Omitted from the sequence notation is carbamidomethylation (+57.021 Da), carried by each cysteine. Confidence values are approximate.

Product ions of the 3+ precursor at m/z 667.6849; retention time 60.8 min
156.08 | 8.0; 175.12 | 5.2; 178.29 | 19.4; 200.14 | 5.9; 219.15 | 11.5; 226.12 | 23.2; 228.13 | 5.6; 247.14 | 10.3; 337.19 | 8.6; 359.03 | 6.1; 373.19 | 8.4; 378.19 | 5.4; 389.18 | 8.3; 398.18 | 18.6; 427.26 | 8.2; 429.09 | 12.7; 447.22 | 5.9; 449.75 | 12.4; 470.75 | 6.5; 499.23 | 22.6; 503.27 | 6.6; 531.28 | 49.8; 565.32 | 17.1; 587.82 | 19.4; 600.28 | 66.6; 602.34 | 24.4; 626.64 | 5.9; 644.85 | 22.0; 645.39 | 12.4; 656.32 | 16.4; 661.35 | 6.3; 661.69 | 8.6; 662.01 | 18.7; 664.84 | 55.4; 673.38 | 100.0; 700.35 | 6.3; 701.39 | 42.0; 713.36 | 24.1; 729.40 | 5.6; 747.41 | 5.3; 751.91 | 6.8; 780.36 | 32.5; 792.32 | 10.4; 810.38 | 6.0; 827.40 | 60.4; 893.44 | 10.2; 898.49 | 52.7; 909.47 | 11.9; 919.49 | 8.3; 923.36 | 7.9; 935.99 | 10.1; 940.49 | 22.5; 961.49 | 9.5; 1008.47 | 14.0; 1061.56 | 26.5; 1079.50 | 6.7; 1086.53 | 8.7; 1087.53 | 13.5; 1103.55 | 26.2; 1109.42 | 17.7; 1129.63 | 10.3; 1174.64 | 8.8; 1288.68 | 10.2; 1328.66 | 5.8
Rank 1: RFAGAVAPQYLNITTGGQH
Estimated confidence: 0.99
Could also be: n/a
Chemical formula: C89H137N27O26 | Theoretical neutral mass: 2000.0228 Da | Mass error: +5.0 ppm | Intensity explained: 74% | Backbone bonds with an ion: 11 of 18 | Protein: Nitrate reductase molybdenum cofactor assembly chaperone NarJ (narJ, P0AF27) | Organism: Escherichia coli | Measured neutral mass: 2000.033 Da
Ions assigned:
m/z 156.08: y1
m/z 398.18: y4
m/z 499.23: y5
m/z 600.28: y6
m/z 713.36: y7
m/z 827.40: y8
m/z 940.49: y9
m/z 470.75: y9++
m/z 1103.55: y10
m/z 1328.66: y12
m/z 664.84: y12++
m/z 700.35: y13++
m/z 503.27: b5
m/z 602.34: b6
m/z 673.38: b7
m/z 337.19: b7++
m/z 898.49: b9
m/z 449.75: b9++
m/z 1061.56: b10
m/z 531.28: b10++
m/z 1174.64: b11
m/z 587.82: b11++
m/z 1288.68: b12
m/z 644.85: b12++
m/z 701.39: b13++
m/z 751.91: b14++
m/z 810.38: y8-NH3
m/z 1086.53: y10-NH3
m/z 656.32: y12-NH3++
m/z 645.39: a7
m/z 661.69: precursor-H2O+++
m/z 662.01: precursor-NH3+++
m/z 200.14: internal LN-CO
m/z 226.12: internal PQ
m/z 228.13: internal LN
m/z 389.18: internal PQY

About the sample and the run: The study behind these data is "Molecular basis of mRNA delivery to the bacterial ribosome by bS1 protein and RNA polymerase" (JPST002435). The sample was taken from Escherichia coli. Sample conditions: fraction: peptide SEC fraction 10. The enzyme used for digestion was trypsin. Precursors were fragmented using HCD; instrument: Orbitrap Fusion Lumos.